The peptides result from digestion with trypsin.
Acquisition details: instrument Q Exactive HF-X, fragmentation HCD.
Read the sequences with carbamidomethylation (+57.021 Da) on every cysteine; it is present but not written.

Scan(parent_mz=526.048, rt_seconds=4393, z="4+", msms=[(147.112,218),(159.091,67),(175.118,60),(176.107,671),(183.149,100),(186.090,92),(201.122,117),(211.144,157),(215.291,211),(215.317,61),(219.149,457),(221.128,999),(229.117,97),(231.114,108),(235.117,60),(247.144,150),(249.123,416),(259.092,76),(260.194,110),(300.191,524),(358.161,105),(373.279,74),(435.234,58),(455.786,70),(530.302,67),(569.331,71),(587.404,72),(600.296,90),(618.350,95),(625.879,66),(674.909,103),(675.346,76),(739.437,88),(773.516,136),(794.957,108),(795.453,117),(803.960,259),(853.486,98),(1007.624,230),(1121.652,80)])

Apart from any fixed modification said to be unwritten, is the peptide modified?
Negative.

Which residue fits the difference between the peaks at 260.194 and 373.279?
Between the peaks lies a gap of 113.085, matching leucine or isoleucine (L/I), for which the residue mass is 113.084.

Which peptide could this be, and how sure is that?
FTFVEEVKNPHSVTILIK, probability 99%

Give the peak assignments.
a2+ at 221.128, int FV-CO at 219.149, b2+ at 249.123, y14++ at 803.960, y9+ at 1007.624, y1+ at 147.112, int FV at 247.144, y7+ at 773.516, int VT at 201.122, y14-NH3++ at 795.453, y2+ at 260.194, b2-H2O+ at 231.114, y14-H2O++ at 794.957, int VEE at 358.161, y12++ at 674.909, y15++ at 853.486, int VE at 229.117, y16+++ at 618.350, y13++ at 739.437, y10+ at 1121.652, int EE at 259.092, y3+ at 373.279, y5+ at 587.404, y15+++ at 569.331, y8++ at 455.786, int PH at 235.117